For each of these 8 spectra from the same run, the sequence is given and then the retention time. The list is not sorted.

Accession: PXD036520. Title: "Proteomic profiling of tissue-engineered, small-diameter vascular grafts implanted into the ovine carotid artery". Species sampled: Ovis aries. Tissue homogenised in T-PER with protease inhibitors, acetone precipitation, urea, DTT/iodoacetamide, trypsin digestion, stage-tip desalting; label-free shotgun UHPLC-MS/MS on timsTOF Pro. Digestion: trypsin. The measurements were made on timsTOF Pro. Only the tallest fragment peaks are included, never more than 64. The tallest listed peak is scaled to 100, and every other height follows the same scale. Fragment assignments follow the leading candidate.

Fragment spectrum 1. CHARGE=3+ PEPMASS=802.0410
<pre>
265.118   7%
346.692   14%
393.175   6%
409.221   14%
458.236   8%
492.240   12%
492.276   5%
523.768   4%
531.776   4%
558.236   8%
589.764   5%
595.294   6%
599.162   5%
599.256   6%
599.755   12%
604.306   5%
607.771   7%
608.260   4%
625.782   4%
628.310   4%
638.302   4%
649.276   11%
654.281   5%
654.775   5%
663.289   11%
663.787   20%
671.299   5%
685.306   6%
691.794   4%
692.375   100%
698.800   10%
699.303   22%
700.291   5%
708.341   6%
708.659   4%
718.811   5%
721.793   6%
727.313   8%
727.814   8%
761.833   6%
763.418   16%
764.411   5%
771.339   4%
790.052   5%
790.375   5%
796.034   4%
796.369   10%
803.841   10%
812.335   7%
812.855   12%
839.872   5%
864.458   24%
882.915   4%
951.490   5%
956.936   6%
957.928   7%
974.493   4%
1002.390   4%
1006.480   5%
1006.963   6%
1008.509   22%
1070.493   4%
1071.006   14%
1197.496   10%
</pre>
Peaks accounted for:
- y3, 409.221
- y6, 692.375
- y6++, 346.692
- y7, 763.418
- y8, 864.458
- y9, 951.490
- y10, 1008.509
- y12++, 604.306
- y17++, 956.936
- y18++, 1006.480
- y19++, 1070.493
- b2, 265.118
- b3, 393.175
- b4, 492.240
- b9, 1197.496
- b9++, 599.256
- b10++, 663.289
- b11++, 698.800
- b12++, 727.313
- y12-H2O++, 595.294
- y16-NH3++, 882.915
- b10-H2O++, 654.281
- b10-NH3++, 654.775
- b12-NH3++, 718.811
- b13-H2O++, 761.833
- b14-H2O++, 812.335
- b14-NH3++, 812.855
- precursor-H2O+++, 796.034
- precursor-NH3+++, 796.369
- b12++ isotope, 727.814
Possible peptides:
  TYQVMREC(cam)EQAGSTAPSVFSR | 99%
RT (min): 24.9

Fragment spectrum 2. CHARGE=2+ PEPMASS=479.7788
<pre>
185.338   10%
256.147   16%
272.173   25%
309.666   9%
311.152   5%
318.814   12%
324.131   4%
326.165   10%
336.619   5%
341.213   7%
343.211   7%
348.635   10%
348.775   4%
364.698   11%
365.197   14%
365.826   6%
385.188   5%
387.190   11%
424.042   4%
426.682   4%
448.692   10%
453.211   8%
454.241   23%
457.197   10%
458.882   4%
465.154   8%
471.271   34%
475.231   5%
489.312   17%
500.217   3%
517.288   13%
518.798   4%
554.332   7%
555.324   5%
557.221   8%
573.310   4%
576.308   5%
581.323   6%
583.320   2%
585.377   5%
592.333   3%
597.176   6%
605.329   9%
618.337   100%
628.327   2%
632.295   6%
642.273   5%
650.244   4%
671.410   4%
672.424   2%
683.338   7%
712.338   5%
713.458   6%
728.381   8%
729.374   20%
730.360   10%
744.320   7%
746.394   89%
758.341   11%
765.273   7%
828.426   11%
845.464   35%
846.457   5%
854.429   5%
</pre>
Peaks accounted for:
- y2, 272.173
- y3, 343.211
- y4, 471.271
- y5, 618.337
- y5++, 309.666
- y6, 746.394
- y7, 845.464
- b3, 341.213
- y4-NH3, 454.241
- y6-NH3, 729.374
- y7-NH3, 828.426
- internal QFQA, 475.231
Possible peptides:
  LVQFQAPR | 99%
RT (min): 20.1

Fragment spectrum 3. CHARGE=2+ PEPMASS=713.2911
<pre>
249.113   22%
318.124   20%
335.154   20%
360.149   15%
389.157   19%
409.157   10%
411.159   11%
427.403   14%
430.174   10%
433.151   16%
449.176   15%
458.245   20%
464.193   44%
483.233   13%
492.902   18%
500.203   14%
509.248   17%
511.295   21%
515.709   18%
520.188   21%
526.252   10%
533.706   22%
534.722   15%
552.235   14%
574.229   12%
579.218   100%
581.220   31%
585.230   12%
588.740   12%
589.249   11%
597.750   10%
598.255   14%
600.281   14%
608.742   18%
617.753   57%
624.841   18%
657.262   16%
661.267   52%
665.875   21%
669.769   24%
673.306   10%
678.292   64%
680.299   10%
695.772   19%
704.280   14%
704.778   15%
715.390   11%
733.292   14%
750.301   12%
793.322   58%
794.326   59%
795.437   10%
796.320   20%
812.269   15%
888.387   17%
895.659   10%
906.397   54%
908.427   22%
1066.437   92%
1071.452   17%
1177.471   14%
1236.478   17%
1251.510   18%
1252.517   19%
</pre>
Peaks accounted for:
- y2, 335.154
- y3, 464.193
- y4, 579.218
- y5, 678.292
- y6, 793.322
- y7, 906.397
- y8, 1066.437
- y9++, 597.750
- y10, 1251.510
- y11++, 669.769
- b4, 360.149
- b5, 520.188
- y2-NH3, 318.124
- y5-NH3, 661.267
- y7-H2O, 888.387
- y9-NH3, 1177.471
- y9-H2O++, 588.740
- y10-NH3++, 617.753
- precursor-H2O++, 704.280
- precursor-NH3++, 704.778
- internal SGQC(cam), 433.151
- y6 isotope, 794.326
- y10 isotope, 1252.517
Possible peptides:
  SSGQC(cam)LDVDEC(cam)R | 99%
RT (min): 12.7

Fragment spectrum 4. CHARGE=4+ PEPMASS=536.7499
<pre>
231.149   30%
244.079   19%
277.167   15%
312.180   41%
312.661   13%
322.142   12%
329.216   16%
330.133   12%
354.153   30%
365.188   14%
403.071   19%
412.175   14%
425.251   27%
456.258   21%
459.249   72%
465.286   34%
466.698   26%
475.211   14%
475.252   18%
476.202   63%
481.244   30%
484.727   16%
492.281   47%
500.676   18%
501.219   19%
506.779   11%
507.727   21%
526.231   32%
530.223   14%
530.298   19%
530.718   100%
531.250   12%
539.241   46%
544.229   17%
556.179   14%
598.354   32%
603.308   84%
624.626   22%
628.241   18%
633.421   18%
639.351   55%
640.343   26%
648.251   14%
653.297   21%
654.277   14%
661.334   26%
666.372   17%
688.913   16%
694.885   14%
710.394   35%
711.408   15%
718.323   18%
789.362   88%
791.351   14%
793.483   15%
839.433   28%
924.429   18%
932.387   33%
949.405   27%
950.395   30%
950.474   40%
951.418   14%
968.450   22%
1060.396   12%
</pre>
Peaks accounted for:
- y2, 312.180
- y3, 459.249
- y5, 603.308
- y7, 789.362
- y8, 949.405
- y8++, 475.211
- y9++, 539.241
- y11++, 653.297
- b3, 329.216
- b4, 492.281
- b5, 639.351
- b6, 710.394
- b7, 839.433
- y8-NH3, 932.387
- y8-NH3++, 466.698
- y9-H2O++, 530.223
- y9-NH3++, 530.718
- b4-NH3, 475.252
- b8-H2O, 950.474
- b14-NH3++, 791.351
- internal AEE, 330.133
Possible peptides:
  KTVYFAEEVQC(cam)EGGSFHR | 99%
RT (min): 22.5

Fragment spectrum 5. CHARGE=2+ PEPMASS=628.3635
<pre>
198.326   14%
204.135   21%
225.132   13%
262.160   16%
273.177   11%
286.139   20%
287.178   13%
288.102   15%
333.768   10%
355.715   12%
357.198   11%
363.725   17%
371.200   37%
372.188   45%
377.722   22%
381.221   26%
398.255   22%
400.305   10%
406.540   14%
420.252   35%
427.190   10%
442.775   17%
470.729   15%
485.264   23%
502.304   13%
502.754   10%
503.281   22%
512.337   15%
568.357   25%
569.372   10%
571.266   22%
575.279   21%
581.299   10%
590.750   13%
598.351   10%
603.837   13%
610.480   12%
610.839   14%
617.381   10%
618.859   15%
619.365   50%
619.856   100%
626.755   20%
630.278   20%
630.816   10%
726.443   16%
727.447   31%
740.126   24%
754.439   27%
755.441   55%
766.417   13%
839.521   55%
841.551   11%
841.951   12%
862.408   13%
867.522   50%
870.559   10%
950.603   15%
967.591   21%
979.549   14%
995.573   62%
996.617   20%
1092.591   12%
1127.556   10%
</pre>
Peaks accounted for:
- y4, 502.304
- b3, 398.255
- b5, 568.357
- b6, 754.439
- b6++, 377.722
- b7, 867.522
- b8, 995.573
- y3-NH3, 372.188
- y4-NH3, 485.264
- b3-NH3, 381.221
- b9-NH3, 1092.591
- a6, 726.443
- a7, 839.521
- a8, 967.591
- precursor-H2O++, 619.365
- precursor-NH3++, 619.856
Possible peptides:
  QRLLGWIQNK | 95%
RT (min): 25.2

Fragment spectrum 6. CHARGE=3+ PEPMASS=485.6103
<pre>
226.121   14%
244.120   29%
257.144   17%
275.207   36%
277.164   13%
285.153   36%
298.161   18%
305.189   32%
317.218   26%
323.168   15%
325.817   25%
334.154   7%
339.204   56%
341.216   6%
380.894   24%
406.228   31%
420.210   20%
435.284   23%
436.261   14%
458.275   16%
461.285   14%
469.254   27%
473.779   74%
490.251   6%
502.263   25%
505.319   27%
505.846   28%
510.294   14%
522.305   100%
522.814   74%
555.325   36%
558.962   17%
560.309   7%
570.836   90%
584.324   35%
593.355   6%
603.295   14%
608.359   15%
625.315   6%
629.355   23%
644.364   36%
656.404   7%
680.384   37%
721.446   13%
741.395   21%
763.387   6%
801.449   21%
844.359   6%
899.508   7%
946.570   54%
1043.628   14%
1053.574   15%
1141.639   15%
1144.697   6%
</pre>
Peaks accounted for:
- y2, 275.207
- y3, 461.285
- y4, 608.359
- y5, 721.446
- y7++, 473.779
- y8++, 522.305
- y9++, 570.836
- b3-H2O, 226.121
- internal PQI, 339.204
Possible peptides:
  VSGAPPPQIFWKK | 99%
RT (min): 25.6

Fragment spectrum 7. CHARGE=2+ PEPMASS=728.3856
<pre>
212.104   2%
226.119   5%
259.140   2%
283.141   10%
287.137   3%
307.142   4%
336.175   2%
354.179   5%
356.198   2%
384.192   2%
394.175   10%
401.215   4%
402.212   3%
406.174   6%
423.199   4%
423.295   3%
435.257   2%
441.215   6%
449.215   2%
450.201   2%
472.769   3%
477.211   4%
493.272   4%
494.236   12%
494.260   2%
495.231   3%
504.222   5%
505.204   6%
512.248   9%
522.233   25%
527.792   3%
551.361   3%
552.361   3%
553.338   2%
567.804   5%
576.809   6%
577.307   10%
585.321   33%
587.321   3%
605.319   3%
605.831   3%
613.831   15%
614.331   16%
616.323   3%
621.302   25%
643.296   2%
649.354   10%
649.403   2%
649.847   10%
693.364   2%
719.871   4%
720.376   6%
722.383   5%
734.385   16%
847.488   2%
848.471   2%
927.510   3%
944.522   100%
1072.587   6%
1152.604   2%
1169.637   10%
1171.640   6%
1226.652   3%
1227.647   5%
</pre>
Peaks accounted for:
- y2, 307.142
- y3, 394.175
- y4, 522.233
- y5, 621.302
- y6, 734.385
- y8, 944.522
- y8++, 472.769
- y9, 1072.587
- y10, 1169.637
- y10++, 585.321
- y11, 1226.652
- y11++, 613.831
- y12++, 649.354
- b4, 287.137
- b5, 384.192
- b6, 512.248
- b8, 722.383
- y4-H2O, 504.222
- y4-NH3, 505.204
- y8-NH3, 927.510
- y9-H2O++, 527.792
- y10-NH3, 1152.604
- y10-NH3++, 576.809
- y11-NH3++, 605.319
- b3-H2O, 212.104
- b6-H2O, 494.236
- a4, 259.140
- precursor-NH3++, 719.871
- internal PQ, 226.119
- internal GPQ, 283.141
- internal AGPQ, 354.179
- internal PLLV, 423.295
- y11++ isotope, 614.331
- precursor-NH3++ isotope, 720.376
Possible peptides:
  ASAGPQPLLVQSC(cam)K | 99%
RT (min): 20.9

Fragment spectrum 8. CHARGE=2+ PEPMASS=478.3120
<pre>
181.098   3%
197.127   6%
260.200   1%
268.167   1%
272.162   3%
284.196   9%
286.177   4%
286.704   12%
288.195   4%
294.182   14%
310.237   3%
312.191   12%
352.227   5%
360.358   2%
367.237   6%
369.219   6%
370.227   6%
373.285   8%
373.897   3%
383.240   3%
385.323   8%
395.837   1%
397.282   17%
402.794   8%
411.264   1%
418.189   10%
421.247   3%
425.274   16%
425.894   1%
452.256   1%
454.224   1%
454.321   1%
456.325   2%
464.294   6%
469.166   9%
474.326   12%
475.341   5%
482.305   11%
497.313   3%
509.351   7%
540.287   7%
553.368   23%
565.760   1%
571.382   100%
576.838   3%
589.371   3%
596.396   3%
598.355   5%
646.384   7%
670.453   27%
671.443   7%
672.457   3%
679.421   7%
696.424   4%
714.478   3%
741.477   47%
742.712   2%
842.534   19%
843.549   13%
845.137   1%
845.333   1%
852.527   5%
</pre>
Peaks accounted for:
- y2, 260.200
- y3, 373.285
- y4, 474.326
- y5, 571.382
- y6, 670.453
- y7, 741.477
- y8, 842.534
- b3, 286.177
- b5, 482.305
- b7, 696.424
- y4-H2O, 456.325
- y5-H2O, 553.368
- b2-H2O, 197.127
- b3-H2O, 268.167
- b4-H2O, 367.237
- b5-H2O, 464.294
- internal TAV, 272.162
- internal PTL-H2O, 294.182
- internal PTL, 312.191
- internal PTLL, 425.274
Possible peptides:
  LTAVPTLLK | 99%
RT (min): 31.6